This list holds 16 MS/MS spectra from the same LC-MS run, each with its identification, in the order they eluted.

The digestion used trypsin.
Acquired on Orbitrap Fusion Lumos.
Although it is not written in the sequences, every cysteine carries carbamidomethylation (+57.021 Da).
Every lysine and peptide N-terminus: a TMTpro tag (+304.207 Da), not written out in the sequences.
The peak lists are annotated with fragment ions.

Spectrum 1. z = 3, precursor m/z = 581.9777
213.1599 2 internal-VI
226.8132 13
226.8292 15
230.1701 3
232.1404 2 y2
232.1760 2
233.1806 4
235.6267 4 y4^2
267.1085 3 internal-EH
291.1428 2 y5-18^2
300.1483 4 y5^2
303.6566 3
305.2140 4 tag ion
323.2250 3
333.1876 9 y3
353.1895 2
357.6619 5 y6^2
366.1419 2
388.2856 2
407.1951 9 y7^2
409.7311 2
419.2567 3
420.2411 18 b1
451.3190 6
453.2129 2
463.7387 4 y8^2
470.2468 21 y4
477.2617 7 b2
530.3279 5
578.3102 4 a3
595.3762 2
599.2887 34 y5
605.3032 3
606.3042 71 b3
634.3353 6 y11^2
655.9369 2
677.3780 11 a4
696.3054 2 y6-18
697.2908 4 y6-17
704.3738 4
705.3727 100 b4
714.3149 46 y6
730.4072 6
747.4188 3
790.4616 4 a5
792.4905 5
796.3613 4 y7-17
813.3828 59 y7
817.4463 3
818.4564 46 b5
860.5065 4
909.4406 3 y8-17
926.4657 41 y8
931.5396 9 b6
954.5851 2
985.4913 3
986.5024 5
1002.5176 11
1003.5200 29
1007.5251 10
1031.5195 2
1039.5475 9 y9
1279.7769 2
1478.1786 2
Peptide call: DGEVIIVDEHTGR 0.99
Theoretical neutral mass: 1742.9124 Da | Precursor neutral mass: 1742.911 Da

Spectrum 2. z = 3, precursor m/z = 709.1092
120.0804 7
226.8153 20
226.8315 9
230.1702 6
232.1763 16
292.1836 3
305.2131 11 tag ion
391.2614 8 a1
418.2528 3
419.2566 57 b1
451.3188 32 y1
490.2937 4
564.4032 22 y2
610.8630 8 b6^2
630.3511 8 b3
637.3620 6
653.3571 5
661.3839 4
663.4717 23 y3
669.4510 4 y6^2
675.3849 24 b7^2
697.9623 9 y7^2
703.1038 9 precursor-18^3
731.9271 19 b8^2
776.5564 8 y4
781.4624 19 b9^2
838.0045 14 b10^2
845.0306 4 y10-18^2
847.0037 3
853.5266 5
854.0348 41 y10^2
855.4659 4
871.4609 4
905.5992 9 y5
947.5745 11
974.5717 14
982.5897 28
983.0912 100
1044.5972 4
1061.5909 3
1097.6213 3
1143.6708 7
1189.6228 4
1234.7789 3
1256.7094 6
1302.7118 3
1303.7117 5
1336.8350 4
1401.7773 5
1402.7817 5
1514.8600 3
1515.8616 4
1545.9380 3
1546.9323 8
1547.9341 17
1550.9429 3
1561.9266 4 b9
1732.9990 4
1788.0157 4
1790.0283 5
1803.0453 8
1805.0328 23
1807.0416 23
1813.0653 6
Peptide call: NPNTGKEIVIK 0.99
Theoretical neutral mass: 2124.3088 Da | Precursor neutral mass: 2124.306 Da

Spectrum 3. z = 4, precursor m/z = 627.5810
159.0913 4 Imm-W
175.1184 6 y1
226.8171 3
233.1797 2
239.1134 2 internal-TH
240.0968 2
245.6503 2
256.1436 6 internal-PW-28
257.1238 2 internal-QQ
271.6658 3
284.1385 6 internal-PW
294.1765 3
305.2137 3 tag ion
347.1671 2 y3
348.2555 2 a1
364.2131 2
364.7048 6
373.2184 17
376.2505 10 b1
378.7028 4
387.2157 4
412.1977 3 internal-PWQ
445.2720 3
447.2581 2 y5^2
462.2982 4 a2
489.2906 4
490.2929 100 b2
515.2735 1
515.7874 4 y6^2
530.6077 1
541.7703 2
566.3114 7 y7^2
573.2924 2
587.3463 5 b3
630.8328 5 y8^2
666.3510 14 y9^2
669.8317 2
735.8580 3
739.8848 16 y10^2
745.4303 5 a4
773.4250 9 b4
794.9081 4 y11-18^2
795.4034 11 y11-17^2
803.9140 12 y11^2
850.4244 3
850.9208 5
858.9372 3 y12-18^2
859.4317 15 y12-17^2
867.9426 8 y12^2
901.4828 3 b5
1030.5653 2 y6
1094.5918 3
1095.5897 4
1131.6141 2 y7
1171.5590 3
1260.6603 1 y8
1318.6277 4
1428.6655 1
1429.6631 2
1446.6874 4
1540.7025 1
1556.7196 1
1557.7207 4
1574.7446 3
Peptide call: ANPWQQFAETHNKGDR 0.99
Theoretical neutral mass: 2506.2962 Da | Precursor neutral mass: 2506.295 Da

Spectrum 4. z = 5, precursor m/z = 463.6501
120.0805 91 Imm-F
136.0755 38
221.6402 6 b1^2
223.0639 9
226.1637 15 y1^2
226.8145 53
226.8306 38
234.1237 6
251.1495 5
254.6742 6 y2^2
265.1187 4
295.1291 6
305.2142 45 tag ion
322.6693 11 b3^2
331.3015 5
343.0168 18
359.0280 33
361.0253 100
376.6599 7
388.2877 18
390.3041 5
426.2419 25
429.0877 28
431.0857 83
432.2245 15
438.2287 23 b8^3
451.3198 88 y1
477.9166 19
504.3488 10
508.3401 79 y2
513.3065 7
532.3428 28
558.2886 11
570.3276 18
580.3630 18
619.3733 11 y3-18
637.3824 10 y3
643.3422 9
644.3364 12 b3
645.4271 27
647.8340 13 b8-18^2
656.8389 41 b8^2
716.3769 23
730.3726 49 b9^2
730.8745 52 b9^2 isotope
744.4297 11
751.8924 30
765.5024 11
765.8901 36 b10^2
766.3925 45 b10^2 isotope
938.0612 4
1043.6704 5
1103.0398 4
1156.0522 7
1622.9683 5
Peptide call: HSDWQRPTFAFEGK 0.99
Theoretical neutral mass: 2313.2151 Da | Precursor neutral mass: 2313.214 Da

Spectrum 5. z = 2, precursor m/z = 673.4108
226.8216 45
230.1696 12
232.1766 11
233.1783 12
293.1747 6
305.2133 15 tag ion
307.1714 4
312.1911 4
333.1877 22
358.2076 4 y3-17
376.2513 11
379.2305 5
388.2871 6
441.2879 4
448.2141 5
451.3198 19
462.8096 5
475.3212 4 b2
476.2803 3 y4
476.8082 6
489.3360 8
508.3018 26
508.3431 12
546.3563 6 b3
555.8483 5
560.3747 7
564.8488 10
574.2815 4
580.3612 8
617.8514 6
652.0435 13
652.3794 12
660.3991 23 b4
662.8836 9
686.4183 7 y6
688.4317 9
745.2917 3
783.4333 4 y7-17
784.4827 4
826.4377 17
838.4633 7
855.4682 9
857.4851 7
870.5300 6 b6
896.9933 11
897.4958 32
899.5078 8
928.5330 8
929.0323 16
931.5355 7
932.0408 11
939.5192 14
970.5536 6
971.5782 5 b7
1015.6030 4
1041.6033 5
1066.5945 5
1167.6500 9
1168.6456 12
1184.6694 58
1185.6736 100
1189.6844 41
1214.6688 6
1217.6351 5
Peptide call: GLANPLTVTR 0.90
Theoretical neutral mass: 1344.8050 Da | Precursor neutral mass: 1344.807 Da

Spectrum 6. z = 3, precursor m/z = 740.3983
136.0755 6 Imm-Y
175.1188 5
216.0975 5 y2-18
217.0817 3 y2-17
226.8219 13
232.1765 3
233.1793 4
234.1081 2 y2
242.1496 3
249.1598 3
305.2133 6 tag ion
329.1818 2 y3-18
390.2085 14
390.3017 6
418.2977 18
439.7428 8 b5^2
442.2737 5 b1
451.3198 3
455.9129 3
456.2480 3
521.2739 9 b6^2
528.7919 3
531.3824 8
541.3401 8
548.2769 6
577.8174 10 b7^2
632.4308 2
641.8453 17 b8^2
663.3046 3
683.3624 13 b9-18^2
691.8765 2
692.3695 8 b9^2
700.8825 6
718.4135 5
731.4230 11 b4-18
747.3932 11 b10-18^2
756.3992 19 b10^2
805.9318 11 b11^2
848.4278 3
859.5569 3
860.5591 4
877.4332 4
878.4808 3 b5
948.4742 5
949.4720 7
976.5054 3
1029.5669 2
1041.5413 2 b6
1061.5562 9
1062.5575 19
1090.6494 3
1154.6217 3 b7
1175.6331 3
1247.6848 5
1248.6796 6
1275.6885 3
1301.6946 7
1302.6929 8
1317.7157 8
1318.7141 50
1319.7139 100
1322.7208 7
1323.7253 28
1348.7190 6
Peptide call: HGLHEYLQTQVVYLQS 0.99
Theoretical neutral mass: 2218.1707 Da | Precursor neutral mass: 2218.173 Da
Probably mixed in: IITNLTEGASR, 2+, precursor 739.93. Ions: y1 175.1188, y4 390.2085, b2 531.3824, b3 632.4308, b5 859.5569, y9 948.4742, y10 1061.5562

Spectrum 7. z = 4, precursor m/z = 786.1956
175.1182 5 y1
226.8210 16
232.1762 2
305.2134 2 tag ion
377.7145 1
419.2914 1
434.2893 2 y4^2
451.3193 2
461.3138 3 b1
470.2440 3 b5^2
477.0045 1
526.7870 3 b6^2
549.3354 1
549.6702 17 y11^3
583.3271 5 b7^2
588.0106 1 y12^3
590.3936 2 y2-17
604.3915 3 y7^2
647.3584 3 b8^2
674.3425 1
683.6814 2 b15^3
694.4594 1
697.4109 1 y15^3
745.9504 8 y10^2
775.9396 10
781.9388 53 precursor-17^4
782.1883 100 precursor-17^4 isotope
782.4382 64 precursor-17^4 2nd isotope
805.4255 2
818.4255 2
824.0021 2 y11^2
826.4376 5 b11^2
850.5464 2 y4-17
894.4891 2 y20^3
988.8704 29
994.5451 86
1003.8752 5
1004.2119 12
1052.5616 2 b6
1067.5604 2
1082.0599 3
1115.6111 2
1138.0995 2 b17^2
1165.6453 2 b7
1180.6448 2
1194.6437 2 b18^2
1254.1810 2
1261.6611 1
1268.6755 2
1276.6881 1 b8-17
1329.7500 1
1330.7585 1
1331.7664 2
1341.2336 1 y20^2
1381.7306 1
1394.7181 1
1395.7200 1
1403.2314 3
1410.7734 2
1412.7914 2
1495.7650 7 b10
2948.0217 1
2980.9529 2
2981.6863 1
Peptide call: RYEGEIIQSDRPGENILLFKR 0.99
Theoretical neutral mass: 3140.7592 Da | Precursor neutral mass: 3140.753 Da

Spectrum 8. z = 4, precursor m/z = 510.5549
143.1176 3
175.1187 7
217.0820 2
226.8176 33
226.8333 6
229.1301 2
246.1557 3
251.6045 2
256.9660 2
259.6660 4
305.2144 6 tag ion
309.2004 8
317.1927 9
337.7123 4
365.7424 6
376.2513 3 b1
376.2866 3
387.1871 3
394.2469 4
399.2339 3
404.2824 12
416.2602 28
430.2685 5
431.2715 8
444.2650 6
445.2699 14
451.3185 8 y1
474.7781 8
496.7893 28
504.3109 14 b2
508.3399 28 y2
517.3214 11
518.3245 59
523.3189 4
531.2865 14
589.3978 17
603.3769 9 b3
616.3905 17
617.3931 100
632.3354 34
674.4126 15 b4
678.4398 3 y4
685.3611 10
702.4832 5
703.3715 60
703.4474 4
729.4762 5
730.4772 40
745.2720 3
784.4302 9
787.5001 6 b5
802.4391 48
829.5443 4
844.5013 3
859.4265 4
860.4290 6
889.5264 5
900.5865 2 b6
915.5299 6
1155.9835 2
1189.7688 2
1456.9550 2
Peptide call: AQVAIITASDSGIGK 0.90
Theoretical neutral mass: 2038.1920 Da | Precursor neutral mass: 2038.190 Da
Probably mixed in: VNVLVATDVAAR, 3+, precursor 511.31. Ions: y1 175.1187, y2 246.1557, y3 317.1927, y4 416.2602, b2 518.3245, y5 531.2865, b3 617.3931, y6 632.3354, y7 703.3715, b4 730.4772, y8 802.4391, b5 829.5443

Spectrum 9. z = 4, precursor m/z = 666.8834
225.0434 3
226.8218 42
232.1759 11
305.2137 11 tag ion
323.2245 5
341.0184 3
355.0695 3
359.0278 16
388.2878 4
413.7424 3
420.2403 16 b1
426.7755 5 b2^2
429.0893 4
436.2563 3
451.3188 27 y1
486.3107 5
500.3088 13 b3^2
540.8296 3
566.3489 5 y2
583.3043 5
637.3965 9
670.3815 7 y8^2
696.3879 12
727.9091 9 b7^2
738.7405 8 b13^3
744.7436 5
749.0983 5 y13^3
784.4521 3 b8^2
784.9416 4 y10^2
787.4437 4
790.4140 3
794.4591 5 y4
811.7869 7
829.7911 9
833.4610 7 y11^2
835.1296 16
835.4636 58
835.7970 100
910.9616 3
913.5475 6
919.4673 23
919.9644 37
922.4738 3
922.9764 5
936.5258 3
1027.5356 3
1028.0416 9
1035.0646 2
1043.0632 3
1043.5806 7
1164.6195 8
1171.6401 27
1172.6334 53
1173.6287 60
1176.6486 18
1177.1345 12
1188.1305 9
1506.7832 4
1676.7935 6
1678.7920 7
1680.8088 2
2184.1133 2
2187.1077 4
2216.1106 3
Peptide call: DKFPQTELFRVEDK 0.90
Theoretical neutral mass: 2663.5104 Da | Precursor neutral mass: 2663.504 Da

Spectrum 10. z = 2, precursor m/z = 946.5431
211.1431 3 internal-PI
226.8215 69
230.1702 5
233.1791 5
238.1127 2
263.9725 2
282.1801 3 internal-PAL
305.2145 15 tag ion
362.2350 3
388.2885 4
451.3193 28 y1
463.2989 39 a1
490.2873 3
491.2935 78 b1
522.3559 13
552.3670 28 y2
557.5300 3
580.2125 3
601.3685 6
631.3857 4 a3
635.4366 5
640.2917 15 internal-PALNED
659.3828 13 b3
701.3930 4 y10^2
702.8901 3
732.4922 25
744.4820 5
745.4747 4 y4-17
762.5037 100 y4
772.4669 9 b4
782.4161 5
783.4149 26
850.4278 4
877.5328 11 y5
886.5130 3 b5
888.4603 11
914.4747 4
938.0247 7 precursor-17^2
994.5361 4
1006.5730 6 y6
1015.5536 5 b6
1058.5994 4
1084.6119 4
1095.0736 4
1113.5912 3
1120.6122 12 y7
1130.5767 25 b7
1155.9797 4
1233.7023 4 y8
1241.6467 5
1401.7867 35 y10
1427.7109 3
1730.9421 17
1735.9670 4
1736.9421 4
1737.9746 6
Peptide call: WPALNEDPITK 0.99
Theoretical neutral mass: 1891.0700 Da | Precursor neutral mass: 1891.072 Da

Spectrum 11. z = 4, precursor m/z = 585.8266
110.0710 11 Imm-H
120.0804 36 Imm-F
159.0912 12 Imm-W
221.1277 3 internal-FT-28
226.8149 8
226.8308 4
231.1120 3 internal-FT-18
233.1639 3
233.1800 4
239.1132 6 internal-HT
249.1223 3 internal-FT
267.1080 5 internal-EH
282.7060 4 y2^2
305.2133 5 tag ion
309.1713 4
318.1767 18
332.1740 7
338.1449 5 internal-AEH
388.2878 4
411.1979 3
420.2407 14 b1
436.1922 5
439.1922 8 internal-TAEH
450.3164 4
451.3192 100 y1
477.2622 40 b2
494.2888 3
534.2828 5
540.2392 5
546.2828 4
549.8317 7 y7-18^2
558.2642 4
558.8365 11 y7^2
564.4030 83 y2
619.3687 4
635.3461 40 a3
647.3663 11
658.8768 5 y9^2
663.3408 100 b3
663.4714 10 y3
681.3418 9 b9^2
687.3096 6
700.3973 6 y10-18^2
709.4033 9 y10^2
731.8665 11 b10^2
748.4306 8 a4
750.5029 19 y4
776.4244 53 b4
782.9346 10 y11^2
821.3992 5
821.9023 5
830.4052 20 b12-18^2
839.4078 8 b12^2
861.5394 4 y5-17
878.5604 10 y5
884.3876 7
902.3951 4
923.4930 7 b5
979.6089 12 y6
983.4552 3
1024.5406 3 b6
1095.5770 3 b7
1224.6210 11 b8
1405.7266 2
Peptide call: DGWLFTAEHTQSVLK 0.99
Theoretical neutral mass: 2339.2771 Da | Precursor neutral mass: 2339.277 Da

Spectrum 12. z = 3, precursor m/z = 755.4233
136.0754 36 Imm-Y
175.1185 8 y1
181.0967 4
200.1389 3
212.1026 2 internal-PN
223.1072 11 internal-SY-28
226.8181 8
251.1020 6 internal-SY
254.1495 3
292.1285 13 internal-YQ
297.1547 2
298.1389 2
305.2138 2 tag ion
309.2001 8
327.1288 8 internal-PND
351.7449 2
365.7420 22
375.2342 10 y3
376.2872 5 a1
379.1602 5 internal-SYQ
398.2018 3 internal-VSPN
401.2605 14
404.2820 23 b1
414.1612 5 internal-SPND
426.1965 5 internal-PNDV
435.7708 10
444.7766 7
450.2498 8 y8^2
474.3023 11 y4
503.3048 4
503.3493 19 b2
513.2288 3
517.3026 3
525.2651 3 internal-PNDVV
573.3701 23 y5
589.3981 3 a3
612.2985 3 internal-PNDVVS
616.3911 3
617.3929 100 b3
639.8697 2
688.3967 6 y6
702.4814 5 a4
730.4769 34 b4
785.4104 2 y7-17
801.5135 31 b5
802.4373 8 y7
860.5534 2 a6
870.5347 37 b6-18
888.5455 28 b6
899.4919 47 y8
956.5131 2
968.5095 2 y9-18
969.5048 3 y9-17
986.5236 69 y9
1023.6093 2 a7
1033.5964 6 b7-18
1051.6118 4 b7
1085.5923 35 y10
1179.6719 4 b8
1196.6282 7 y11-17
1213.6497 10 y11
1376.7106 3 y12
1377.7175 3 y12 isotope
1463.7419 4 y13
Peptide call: VVNIASYQVSPNDVVSIR 0.99
Theoretical neutral mass: 2263.2497 Da | Precursor neutral mass: 2263.248 Da

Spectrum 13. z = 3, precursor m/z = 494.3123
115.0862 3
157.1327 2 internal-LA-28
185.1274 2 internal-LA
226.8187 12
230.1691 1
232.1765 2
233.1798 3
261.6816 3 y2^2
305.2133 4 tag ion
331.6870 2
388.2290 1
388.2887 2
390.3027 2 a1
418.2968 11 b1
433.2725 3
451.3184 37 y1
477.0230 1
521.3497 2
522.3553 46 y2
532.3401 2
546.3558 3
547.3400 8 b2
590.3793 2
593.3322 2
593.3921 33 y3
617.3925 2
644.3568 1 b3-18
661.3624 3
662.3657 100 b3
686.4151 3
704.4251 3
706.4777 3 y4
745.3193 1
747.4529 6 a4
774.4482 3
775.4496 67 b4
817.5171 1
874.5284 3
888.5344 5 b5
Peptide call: LEDLLAAK 0.99
Theoretical neutral mass: 1479.9158 Da | Precursor neutral mass: 1479.915 Da

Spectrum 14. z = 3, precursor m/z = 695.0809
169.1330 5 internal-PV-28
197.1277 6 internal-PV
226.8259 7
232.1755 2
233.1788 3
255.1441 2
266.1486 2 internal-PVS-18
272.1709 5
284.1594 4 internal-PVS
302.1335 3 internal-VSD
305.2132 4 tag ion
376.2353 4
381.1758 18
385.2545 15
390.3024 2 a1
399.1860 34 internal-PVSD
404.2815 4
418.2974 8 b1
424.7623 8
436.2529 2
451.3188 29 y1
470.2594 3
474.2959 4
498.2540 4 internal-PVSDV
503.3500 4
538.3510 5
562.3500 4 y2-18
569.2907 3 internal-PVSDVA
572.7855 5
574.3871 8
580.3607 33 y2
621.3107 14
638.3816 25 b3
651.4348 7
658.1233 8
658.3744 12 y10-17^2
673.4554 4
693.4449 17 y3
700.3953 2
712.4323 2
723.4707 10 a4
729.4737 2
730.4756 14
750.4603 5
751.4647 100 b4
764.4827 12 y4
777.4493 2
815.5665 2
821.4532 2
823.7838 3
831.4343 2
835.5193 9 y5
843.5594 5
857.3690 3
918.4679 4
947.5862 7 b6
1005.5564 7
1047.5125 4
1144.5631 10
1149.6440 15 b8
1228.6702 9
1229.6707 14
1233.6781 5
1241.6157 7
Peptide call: IYGIPVSDVAALEK 0.99
Theoretical neutral mass: 2082.2222 Da | Precursor neutral mass: 2082.221 Da
Probably mixed in: VVAVGLPPESMSLDIPR, 3+, precursor 695.39. Ions: y2 272.1709, y3 385.2545, b2 503.3500, b3 574.3871, b4 673.4554, y6 700.3953, b5 730.4756, y7 831.4343, b6 843.5594, y8 918.4679, y9 1047.5125, y10 1144.5631, y11 1241.6157

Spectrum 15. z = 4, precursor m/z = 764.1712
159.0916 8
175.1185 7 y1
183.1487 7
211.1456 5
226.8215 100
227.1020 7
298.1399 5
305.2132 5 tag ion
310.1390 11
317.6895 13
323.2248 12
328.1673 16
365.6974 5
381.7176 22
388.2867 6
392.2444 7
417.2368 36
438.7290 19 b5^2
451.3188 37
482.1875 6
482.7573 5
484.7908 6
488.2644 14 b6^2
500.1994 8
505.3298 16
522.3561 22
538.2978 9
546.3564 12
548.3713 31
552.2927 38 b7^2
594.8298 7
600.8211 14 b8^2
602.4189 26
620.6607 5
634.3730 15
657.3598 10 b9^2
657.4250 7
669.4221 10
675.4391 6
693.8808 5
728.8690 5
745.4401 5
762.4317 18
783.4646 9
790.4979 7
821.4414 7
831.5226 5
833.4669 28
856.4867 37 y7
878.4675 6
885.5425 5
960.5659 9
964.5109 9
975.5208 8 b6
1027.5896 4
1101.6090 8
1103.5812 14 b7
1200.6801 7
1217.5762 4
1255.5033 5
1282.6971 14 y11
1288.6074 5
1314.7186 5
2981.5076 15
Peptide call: AHSEFVQPLPFTLPETVPLETLQR 0.90
Theoretical neutral mass: 3052.6558 Da | Precursor neutral mass: 3052.656 Da

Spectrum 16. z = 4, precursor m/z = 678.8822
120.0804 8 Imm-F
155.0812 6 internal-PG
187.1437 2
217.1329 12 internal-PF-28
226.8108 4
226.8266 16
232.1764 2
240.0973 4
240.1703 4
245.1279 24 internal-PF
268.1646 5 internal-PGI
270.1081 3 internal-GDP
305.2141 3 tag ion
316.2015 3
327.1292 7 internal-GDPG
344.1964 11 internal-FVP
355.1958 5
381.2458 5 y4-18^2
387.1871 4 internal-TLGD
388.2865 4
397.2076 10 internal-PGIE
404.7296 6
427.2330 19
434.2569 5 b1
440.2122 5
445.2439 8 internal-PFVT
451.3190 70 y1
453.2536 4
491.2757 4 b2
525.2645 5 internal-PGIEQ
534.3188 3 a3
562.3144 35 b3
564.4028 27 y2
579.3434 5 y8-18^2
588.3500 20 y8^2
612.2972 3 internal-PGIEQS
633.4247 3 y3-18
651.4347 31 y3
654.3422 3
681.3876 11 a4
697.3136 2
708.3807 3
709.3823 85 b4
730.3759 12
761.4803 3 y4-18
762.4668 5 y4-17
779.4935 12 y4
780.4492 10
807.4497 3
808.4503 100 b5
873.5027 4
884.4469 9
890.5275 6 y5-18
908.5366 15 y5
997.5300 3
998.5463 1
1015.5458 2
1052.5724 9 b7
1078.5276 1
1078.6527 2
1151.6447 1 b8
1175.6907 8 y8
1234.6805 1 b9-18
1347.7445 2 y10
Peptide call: EGAFVPFVTLGDPGIEQSLK 0.99
Theoretical neutral mass: 2711.5031 Da | Precursor neutral mass: 2711.500 Da